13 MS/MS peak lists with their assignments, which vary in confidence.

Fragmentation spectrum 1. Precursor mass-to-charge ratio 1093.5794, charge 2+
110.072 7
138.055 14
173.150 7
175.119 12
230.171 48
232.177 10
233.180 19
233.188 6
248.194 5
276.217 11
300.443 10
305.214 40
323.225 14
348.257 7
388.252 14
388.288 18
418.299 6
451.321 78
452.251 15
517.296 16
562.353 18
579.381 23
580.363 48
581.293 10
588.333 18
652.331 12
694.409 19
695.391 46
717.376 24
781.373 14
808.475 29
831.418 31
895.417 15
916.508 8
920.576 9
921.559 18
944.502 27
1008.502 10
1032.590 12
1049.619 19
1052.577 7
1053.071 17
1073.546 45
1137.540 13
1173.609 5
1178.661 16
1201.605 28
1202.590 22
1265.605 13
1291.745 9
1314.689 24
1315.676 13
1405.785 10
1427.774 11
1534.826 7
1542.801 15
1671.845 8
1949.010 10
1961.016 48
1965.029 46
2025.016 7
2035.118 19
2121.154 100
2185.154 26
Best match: [TMTpro]-M[Oxidation]EAENLEQLIDQ[Deamidated]K[TMTpro]
ID confidence: 0.99
Annotation: y1 = 451.321 | y2 = 580.363 | y3 = 695.391 | b7-CH4SO = 1073.546 | cleaved tag = 305.214 | b5-CH4SO = 831.418 | y4 = 808.475 | b8-CH4SO = 1201.605 | b6-CH4SO = 944.502 | b9-CH4SO = 1314.689 | b4-CH4SO = 717.376 | y6 = 1049.619 | y2-H2O = 562.353 | y5 = 921.559 | b3-CH4SO = 588.333 | y7 = 1178.661 | b2-CH4SO = 517.296 | b5 = 895.417 | b1 = 452.251 | b11-CH4SO = 1542.801 | b4 = 781.373 | b7 = 1137.540 | b8 = 1265.605 | y6-NH3 = 1032.590 | b3 = 652.331 | b10-CH4SO = 1427.774 | b6 = 1008.502 | b2 = 581.293 | y9 = 1405.785 | y8 = 1291.745 | b12-CH4SO = 1671.845 | y10 = 1534.826

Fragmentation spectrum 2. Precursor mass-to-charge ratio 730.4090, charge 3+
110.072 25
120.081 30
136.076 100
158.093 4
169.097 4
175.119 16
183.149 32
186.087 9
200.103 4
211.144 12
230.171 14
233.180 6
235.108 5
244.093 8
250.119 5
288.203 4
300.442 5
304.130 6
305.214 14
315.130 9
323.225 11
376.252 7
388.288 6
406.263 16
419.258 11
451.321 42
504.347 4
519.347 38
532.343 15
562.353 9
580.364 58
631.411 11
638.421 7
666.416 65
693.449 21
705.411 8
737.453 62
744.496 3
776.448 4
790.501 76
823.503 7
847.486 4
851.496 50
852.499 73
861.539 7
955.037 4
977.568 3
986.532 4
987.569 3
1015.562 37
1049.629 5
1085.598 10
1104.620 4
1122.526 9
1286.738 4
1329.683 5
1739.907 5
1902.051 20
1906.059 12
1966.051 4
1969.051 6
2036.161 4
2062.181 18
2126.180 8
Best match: [TMTpro]-TLFANYAGADAPIEK[TMTpro]
ID confidence: 0.99
Annotation: imm(Y) = 136.076 | y4 = 790.501 | b3 = 666.416 | b4 = 737.453 | y2 = 580.364 | b5 = 851.496 | y1 = 451.321 | b2 = 519.347 | internal PI-CO = 183.149 | imm(F) = 120.081 | y3 = 693.449 | b1 = 406.263 | cleaved tag = 305.214 | internal PI = 211.144 | b7 = 1085.598 | y2-H2O = 562.353 | internal AGAD = 315.130 | internal AN = 186.087 | internal GAD = 244.093 | a5 = 823.503 | a3 = 638.421 | y5 = 861.539 | internal YA = 235.108 | internal AN-CO = 158.093 | internal AP = 169.097 | y8 = 1104.620 | internal AGA = 200.103

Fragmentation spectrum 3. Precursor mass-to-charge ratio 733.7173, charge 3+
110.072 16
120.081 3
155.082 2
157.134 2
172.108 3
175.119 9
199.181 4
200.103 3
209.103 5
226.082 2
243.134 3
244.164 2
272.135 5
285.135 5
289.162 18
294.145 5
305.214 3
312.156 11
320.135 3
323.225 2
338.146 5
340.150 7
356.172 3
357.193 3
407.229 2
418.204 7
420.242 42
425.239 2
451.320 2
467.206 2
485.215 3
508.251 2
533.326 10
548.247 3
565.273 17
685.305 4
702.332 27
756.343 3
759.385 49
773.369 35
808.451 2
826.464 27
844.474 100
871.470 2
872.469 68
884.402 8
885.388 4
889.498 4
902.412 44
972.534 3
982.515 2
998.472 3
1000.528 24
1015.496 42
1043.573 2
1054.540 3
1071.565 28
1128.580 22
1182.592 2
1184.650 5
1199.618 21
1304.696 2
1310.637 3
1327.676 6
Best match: [TMTpro]-DLN[Ammonia-loss]ELQALIEAHFENR
ID confidence: 0.75
Annotation: a5 = 844.474 | b5 = 872.469 | b4 = 759.385 | y7 = 902.412 | y8 = 1015.496 | b1 = 420.242 | y6 = 773.369 | b7 = 1071.565 | y5 = 702.332 | b6 = 1000.528 | y9 = 1128.580 | y10 = 1199.618 | y2 = 289.162 | y4 = 565.273 | imm(H) = 110.072 | b2 = 533.326 | y1 = 175.119 | y7-H2O = 884.402 | internal LN[Ammonia-loss]E = 340.150 | y3 = 418.204 | y11 = 1327.676 | b8 = 1184.650 | internal HF = 285.135 | internal AH = 209.103 | internal EAH = 338.146 | y2-NH3 = 272.135 | y5-NH3 = 685.305 | y7-NH3 = 885.388 | cleaved tag = 305.214 | internal QA = 200.103 | y6-NH3 = 756.343 | internal EAHF = 485.215 | imm(F) = 120.081 | internal QA-CO = 172.108 | a6 = 972.534 | internal EL = 243.134 | internal AHF = 356.172 | b7-NH3 = 1054.540 | internal EAH-H2O = 320.135 | y4-NH3 = 548.247 | y8-NH3 = 998.472 | a7 = 1043.573 | y10-NH3 = 1182.592 | b6-H2O = 982.515 | y8^2 = 508.251

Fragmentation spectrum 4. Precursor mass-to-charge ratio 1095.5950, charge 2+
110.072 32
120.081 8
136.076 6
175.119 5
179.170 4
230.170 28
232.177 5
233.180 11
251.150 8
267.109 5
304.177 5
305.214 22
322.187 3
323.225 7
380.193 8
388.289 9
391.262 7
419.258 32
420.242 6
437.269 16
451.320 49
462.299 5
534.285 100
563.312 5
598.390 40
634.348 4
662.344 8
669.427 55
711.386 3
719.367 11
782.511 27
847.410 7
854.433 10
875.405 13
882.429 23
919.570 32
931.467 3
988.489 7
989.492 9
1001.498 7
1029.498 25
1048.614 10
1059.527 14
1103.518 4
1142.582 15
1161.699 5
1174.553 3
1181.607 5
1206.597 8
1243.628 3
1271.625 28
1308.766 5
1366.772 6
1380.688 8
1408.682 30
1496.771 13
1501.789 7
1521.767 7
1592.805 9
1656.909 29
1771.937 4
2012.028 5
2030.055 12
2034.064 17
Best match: [TMTpro]-NN[Deamidated]GAGYFLEHLAFK[TMTpro]
ID confidence: 0.99
Annotation: b2 = 534.285 | y3 = 669.427 | y1 = 451.320 | y2 = 598.390 | imm(H) = 110.072 | y5 = 919.570 | b1 = 419.258 | b10 = 1408.682 | y12 = 1656.909 | b9 = 1271.625 | y4 = 782.511 | b7 = 1029.498 | b6 = 882.429 | cleaved tag = 305.214 | b8 = 1142.582 | b5 = 719.367 | a6 = 854.433 | y6 = 1048.614 | b12 = 1592.805 | b4 = 662.344 | imm(F) = 120.081 | internal LEH = 380.193 | a10 = 1380.688 | internal HL = 251.150 | b11 = 1521.767 | a7 = 1001.498 | a1 = 391.262 | imm(Y) = 136.076 | internal EH = 267.109 | y8 = 1308.766 | y7 = 1161.699 | a3 = 563.312 | y13 = 1771.937 | a4 = 634.348 | internal HLA = 322.187 | a9 = 1243.628

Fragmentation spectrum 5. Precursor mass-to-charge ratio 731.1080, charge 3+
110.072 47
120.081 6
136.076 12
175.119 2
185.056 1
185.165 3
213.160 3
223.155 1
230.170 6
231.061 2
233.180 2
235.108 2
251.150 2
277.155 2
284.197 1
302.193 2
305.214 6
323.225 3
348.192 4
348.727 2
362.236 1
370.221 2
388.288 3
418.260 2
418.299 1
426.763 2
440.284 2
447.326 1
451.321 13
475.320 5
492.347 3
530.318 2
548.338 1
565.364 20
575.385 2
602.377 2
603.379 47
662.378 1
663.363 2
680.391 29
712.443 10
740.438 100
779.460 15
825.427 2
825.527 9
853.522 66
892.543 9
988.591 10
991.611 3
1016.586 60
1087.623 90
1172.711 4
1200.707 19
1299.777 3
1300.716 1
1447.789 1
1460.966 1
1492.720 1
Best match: [TMTpro]-GLQHLYALVLVN[Deamidated]NK[TMTpro]
ID confidence: 0.99
Annotation: b4 = 740.438 | b7 = 1087.623 | b5 = 853.522 | b6 = 1016.586 | b3 = 603.379 | imm(H) = 110.072 | y3 = 680.391 | y2 = 565.364 | b8 = 1200.707 | y4 = 779.460 | y1 = 451.321 | imm(Y) = 136.076 | a6 = 988.591 | a4 = 712.443 | a5 = 825.527 | y5 = 892.543 | cleaved tag = 305.214 | b2 = 475.320 | a8 = 1172.711 | internal LYA = 348.192 | y6 = 991.611 | internal LV-CO = 185.165 | internal LV = 213.160 | b9 = 1299.777 | a3 = 575.385 | internal LY = 277.155 | y3-NH3 = 663.363 | internal YA = 235.108 | internal HL = 251.150 | b5-H2O^2 = 418.260 | y11^3 = 530.318 | b1 = 362.236 | y2-NH3 = 548.338 | internal ALV = 284.197 | y3-H2O = 662.378 | a2 = 447.326 | internal HL-CO = 223.155

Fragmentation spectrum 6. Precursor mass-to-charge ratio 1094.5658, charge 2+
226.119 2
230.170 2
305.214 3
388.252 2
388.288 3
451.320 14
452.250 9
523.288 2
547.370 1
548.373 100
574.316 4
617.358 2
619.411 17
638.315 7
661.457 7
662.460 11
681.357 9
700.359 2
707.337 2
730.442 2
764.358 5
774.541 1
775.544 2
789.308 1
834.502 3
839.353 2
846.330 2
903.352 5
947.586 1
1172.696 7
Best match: [TMTpro]-M[Oxidation]ADC[Trioxidation]GGLPQISQPAK[TMTpro]
ID confidence: 0.90
Annotation: y3 = 619.411 | y1 = 451.320 | b1 = 452.250 | y8 = 1172.696 | b3 = 638.315 | b6 = 903.352 | b3-CH4SO = 574.316 | y5 = 834.502 | cleaved tag = 305.214 | b6-CH4SO = 839.353 | b5 = 846.330 | b2 = 523.288 | y4-NH3 = 730.442 | y6 = 947.586 | b4 = 789.308

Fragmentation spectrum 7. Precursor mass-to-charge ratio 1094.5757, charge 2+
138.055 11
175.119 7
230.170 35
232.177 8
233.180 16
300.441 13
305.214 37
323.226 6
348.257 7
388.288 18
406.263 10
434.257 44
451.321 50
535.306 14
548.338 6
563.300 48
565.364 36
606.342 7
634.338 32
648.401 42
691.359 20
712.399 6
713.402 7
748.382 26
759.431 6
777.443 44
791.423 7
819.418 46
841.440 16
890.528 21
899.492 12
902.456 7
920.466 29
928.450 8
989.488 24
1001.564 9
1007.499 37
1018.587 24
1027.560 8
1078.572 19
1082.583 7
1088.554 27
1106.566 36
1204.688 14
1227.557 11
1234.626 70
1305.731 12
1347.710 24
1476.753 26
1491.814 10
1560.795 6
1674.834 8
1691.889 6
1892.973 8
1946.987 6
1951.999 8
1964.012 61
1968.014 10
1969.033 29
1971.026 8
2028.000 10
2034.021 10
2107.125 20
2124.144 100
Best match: [TMTpro]-EEAGGATSVQIEM[Oxidation]NK[TMTpro]
ID confidence: 0.99
Annotation: b10 = 1234.626 | y1 = 451.321 | b2 = 563.300 | b6 = 819.418 | b1 = 434.257 | y4-CH4SO = 777.443 | y3-CH4SO = 648.401 | cleaved tag = 305.214 | b8 = 1007.499 | y2 = 565.364 | b9 = 1106.566 | b3 = 634.338 | b7 = 920.466 | b9-H2O = 1088.554 | b5 = 748.382 | b12 = 1476.753 | y6-CH4SO = 1018.587 | b11 = 1347.710 | b8-H2O = 989.488 | y5-CH4SO = 890.528 | b4 = 691.359 | a9 = 1078.572 | y4 = 841.440 | a2 = 535.306 | y8-CH4SO = 1204.688 | y9-CH4SO = 1305.731 | a1 = 406.263 | a6 = 791.423 | a3 = 606.342 | y6 = 1082.583 | b7-H2O = 902.456 | y3 = 712.399 | y2-NH3 = 548.338

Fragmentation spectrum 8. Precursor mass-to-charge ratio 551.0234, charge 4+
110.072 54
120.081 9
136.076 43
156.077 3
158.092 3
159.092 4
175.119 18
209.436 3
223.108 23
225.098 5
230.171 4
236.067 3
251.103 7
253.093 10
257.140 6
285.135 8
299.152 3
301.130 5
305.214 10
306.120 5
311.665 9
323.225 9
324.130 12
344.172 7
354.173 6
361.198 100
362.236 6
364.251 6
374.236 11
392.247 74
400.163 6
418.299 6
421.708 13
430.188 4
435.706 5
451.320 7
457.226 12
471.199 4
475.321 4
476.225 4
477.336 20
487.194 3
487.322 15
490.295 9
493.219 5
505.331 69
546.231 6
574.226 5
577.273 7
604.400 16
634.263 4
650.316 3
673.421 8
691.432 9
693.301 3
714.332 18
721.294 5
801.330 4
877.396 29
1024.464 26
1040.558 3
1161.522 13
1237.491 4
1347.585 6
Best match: [TMTpro]-SIVSYADHFYHTDWR
ID confidence: 0.99
Annotation: y2 = 361.198 | b1 = 392.247 | b2 = 505.331 | imm(H) = 110.072 | imm(Y) = 136.076 | y6 = 877.396 | y7 = 1024.464 | internal SY-CO = 223.108 | a2 = 477.336 | y5 = 714.332 | y1 = 175.119 | b3 = 604.400 | b2-H2O = 487.322 | y8 = 1161.522 | internal ADH = 324.130 | internal DH = 253.093 | cleaved tag = 305.214 | imm(F) = 120.081 | b4 = 691.432 | b4-H2O = 673.421 | internal HF = 285.135 | internal SY = 251.103 | y4 = 577.273 | y2-NH3 = 344.172 | internal HF-CO = 257.140 | internal DHF = 400.163 | y10 = 1347.585 | a1 = 364.251 | internal YH = 301.130 | internal DH-CO = 225.098 | internal ADHF = 471.199 | imm(W) = 159.092 | y3 = 476.225 | b7 = 1040.558 | internal YADH = 487.194 | y1-NH3 = 158.092

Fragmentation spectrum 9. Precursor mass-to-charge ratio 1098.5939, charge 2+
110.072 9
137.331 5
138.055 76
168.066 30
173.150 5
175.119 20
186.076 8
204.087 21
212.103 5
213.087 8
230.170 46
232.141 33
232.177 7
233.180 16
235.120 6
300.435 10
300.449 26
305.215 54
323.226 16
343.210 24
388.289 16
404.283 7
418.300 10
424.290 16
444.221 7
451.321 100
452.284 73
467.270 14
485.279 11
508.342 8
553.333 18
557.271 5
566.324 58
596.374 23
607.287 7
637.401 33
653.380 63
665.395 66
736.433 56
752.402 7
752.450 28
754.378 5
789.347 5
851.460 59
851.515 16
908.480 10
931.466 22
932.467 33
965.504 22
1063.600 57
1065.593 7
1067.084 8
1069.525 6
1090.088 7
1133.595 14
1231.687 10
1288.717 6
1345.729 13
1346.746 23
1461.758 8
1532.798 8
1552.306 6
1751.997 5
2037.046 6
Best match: [TMTpro]-FNVAN[Deamidated]GGPAPDVVSDK[TMTpro]
ID confidence: 0.99
Annotation: y1 = 451.321 | b1 = 452.284 | b3 = 665.395 | y3 = 653.380 | b5 = 851.460 | b2 = 566.324 | y7 = 1063.600 | b4 = 736.433 | cleaved tag = 305.215 | a3 = 637.401 | y4 = 752.450 | b7 = 965.504 | a1 = 424.290 | y5 = 851.515 | b9 = 1133.595 | y11 = 1345.729 | y9 = 1231.687 | b6 = 908.480 | internal PD = 213.087 | parent-NH3^2 = 1090.088 | y10 = 1288.717 | internal GGP = 212.103

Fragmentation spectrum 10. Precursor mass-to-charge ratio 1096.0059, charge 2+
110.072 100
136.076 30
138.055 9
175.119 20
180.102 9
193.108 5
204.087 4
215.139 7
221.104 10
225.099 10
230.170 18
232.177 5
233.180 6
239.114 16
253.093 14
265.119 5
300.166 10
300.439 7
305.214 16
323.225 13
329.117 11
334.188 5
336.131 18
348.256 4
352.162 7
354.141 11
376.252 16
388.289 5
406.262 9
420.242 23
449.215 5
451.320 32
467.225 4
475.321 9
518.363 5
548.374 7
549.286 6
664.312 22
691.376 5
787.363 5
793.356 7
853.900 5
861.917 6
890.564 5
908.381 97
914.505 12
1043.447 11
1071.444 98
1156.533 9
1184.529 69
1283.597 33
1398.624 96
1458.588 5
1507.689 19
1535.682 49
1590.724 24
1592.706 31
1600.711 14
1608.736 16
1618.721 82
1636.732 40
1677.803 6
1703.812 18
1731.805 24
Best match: [TMTpro]-DEDEDYIVDHTIIM[Oxidation]Y
ID confidence: 0.99
Annotation: imm(H) = 110.072 | b6 = 1071.444 | b5 = 908.381 | b9 = 1398.624 | b11-H2O = 1618.721 | b7 = 1184.529 | b10 = 1535.682 | b11 = 1636.732 | b8 = 1283.597 | imm(Y) = 136.076 | b12-H2O = 1731.805 | b1 = 420.242 | b3 = 664.312 | a10 = 1507.689 | internal DHT-H2O = 336.131 | a11 = 1608.736 | internal HT = 239.114 | cleaved tag = 305.214 | internal DH = 253.093 | internal DHT = 354.141 | a6 = 1043.447 | y2 = 329.117 | internal DH-CO = 225.099 | internal HT-H2O = 221.104 | a7 = 1156.533 | internal VDH = 352.162 | internal TI = 215.139 | b4 = 793.356 | b2 = 549.286 | y2-CH4SO = 265.119 | internal DHTI = 467.225

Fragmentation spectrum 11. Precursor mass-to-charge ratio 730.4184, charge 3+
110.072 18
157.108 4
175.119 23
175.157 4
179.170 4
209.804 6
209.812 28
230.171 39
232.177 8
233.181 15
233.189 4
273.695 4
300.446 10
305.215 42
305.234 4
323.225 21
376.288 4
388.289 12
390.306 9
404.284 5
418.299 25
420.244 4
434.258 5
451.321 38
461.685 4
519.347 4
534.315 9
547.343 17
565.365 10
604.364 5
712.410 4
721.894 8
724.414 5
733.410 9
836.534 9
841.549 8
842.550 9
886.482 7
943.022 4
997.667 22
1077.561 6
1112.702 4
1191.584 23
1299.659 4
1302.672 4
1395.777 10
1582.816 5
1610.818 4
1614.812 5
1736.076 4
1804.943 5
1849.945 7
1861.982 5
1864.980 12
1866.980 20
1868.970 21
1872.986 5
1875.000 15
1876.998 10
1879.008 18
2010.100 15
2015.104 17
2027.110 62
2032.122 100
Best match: [TMTpro]-LEGENTQDK[TMTpro]NK[TMTpro] selected as M+1
ID confidence: 0.99
Annotation: cleaved tag = 305.215 | y1 = 451.321 | b1 = 418.299 | b8 = 1191.584 | y3 = 997.667 | b2 = 547.343 | y2 = 565.365 | a1 = 390.306 | b4 = 733.410 | parent-NH3^3 = 724.414 | b3 = 604.364 | a2 = 519.347 | y4 = 1112.702

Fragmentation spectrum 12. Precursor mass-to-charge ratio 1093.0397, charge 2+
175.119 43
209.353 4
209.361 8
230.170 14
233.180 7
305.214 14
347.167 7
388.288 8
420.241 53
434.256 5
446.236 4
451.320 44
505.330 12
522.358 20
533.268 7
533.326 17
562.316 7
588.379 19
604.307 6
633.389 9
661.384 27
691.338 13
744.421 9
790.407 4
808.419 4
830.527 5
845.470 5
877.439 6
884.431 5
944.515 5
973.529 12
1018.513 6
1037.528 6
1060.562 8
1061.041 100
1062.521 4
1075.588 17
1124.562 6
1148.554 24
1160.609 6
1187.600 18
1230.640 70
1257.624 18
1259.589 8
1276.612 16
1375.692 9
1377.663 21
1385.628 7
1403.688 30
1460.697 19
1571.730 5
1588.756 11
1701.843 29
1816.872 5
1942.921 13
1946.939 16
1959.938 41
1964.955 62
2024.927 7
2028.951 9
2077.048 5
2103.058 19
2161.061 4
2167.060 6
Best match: [TMTpro]-DIQM[Oxidation]TQSPSSVSASVGDR
ID confidence: 0.99
Annotation: parent-CH4SO^2 = 1061.041 | b1 = 420.241 | y1 = 175.119 | y17-CH4SO = 1701.843 | b3 = 661.384 | y12 = 1148.554 | y14 = 1377.663 | y15-CH4SO = 1460.697 | b2 = 533.326 | y13 = 1276.612 | cleaved tag = 305.214 | y7 = 691.338 | a2 = 505.330 | b6-CH4SO = 973.529 | y16-CH4SO = 1588.756 | a3 = 633.389 | b4-CH4SO = 744.421 | b7-CH4SO = 1060.562 | y13-NH3 = 1259.589 | y3 = 347.167 | y5 = 533.268 | b6 = 1037.528 | y9 = 877.439 | y6 = 604.307 | b7 = 1124.562 | b5-CH4SO = 845.470 | y4 = 446.236 | b4 = 808.419 | y8 = 790.407

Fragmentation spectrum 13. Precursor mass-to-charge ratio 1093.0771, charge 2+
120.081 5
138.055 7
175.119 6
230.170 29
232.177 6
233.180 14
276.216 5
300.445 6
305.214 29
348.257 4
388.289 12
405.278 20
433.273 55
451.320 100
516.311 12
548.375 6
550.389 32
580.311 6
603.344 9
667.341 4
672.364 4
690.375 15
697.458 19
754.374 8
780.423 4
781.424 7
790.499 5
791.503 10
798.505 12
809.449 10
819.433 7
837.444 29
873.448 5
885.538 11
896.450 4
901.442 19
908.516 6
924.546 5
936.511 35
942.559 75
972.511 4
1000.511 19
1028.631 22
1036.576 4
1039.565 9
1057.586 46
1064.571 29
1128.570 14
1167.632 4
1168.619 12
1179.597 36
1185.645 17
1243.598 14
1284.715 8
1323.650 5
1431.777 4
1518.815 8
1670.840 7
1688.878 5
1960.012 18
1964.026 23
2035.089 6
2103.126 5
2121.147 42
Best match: [TMTpro]-QM[Oxidation]SSFVQN[Deamidated]GSTFVK[TMTpro]
ID confidence: 0.99
Annotation: y1 = 451.320 | y6 = 942.559 | b1 = 433.273 | y7 = 1057.586 | b8-CH4SO = 1179.597 | b6-CH4SO = 936.511 | y2 = 550.389 | b7-CH4SO = 1064.571 | cleaved tag = 305.214 | b5-CH4SO = 837.444 | a1 = 405.278 | b5 = 901.442 | b6 = 1000.511 | y3 = 697.458 | y8 = 1185.645 | b4-CH4SO = 690.375 | b7 = 1128.570 | b8 = 1243.598 | b2-CH4SO = 516.311 | y4 = 798.505 | y8-NH3 = 1168.619 | y5 = 885.538 | b3-CH4SO = 603.344 | b4 = 754.374 | y11 = 1518.815 | y9 = 1284.715 | b13-CH4SO = 1670.840 | b2 = 580.311 | b10-CH4SO = 1323.650 | y6-H2O = 924.546 | y13-CH4SO = 1688.878 | imm(F) = 120.081 | a5 = 873.448 | a6 = 972.511 | b3 = 667.341 | y10 = 1431.777 | y8-H2O = 1167.632

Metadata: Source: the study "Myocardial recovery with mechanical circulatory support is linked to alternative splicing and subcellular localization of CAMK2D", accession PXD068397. The sample material stems from Homo sapiens. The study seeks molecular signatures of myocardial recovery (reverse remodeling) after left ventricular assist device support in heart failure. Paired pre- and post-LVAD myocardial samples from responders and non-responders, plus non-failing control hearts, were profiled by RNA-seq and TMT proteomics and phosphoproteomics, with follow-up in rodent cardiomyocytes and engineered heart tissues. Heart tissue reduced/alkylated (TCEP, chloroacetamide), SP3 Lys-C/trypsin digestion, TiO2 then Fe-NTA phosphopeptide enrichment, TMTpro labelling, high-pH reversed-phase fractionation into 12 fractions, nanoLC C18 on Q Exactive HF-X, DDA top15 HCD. The protease used was trypsin. Instrument used: Q Exactive HF-X. Multiply charged fragments may be listed at their singly charged m/z, since the data were charge-deconvoluted.